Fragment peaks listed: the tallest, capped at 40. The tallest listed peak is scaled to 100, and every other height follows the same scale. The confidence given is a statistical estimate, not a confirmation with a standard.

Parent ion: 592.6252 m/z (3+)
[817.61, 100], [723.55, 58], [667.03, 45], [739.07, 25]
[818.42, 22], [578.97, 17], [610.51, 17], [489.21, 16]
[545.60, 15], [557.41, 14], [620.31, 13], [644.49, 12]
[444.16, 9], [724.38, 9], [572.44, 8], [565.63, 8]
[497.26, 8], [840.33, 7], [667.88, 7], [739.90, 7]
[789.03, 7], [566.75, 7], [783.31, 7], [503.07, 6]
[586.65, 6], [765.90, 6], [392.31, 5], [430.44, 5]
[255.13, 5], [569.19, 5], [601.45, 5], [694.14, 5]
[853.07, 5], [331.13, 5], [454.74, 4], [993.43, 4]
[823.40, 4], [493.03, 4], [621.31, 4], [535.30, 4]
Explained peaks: 489.21 [y4+], 620.31 [y5+ +M], 783.31 [y6+ +Y], 392.31 [y6++], 840.33 [y7+ +G], 610.51 [y10++ +EHI], 667.03 [y11++ +L], 723.55 [y12++ +L], 789.03 [y13++ +M], 817.61 [y14++ +G], 853.07 [y15++ +A], 331.13 [b4+], 444.16 [b5+ +L], 557.41 [b6+ +L], 823.40 [b8+ +EH], 993.43 [b10+ +IG], 497.26 [b10++], 578.97 [b11++ +Y], 644.49 [b12++ +M], 765.90 [b14++ +NE], 545.60 [y9++ or y14+++], 621.31 [y5+ 13C]
ID: AAGMLLEHIGYMNEAR (99%)
Molecular formula: C76H122N22O23S2
Monoisotopic mass: 1774.8495 Da
Error: +2.4 ppm
Intensity explained: 73%
Protein match: Isocitrate dehydrogenase (B2M23_14810, A0AAC9W3J3)
Order not fixed by the main ion series: E7-H8, N13-E14, A15-R16

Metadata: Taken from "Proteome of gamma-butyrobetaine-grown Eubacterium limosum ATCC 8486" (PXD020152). organism=Eubacterium limosum. Recorded for this sample: strain: ATCC 8486; genome: CP019962.1; material: cells; treatment: gamma-butyrobetaine as growth substrate; dose: 50 mM; medium: defined anaerobic low salt medium. The peptides come from proteins digested with trypsin. Instrument | Orbitrap Fusion. Fragment m/z values are accurate only to about 0.5.